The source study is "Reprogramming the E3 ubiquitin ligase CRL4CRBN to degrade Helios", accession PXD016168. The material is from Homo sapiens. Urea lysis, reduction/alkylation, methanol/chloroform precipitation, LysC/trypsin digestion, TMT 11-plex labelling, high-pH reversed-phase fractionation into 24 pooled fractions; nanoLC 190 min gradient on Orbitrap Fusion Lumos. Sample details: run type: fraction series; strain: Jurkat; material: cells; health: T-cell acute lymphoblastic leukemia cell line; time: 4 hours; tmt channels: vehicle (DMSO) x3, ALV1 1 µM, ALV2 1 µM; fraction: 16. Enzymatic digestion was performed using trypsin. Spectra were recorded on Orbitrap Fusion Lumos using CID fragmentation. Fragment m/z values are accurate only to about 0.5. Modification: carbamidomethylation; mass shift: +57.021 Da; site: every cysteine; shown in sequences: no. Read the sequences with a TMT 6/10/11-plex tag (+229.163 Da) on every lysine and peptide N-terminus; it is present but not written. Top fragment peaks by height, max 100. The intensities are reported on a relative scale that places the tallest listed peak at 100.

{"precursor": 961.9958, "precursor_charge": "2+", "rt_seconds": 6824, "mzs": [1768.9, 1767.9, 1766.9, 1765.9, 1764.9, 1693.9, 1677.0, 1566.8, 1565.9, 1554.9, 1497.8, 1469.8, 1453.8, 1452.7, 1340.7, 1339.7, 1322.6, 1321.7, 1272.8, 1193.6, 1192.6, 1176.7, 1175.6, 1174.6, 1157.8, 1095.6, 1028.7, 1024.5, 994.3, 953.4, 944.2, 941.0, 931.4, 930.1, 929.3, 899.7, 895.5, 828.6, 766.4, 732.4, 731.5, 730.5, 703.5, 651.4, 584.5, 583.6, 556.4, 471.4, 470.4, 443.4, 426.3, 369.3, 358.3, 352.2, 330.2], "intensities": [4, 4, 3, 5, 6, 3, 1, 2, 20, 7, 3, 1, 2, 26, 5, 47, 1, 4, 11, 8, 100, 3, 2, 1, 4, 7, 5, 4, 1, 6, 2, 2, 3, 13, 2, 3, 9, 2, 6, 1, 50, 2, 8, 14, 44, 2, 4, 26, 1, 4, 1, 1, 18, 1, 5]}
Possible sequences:
- QLLFPAEEDN(-nh3)GAGPPR (0.70)
Measured neutral mass: 1921.977 Da
Fragment ions:
a1	330.2
b1	358.3
y3	369.3
y4	426.3
a2	443.4
b2	471.4
a3	556.4
b3	584.5
y7	651.4
a4	703.5
b4	731.5
b4 iso1	732.4
y8	766.4
b5	828.6
y9	895.5
b6	899.7
y10	1024.5
b7	1028.7
y11	1095.6
b8	1157.8
y12	1192.6
y12 iso1	1193.6
b9	1272.8
y13-H2O	1321.7
y13	1339.7
y13 iso1	1340.7
y14	1452.7
y14 iso1	1453.8
b12	1497.8
b13	1554.9
y15	1565.9
y15 iso1	1566.8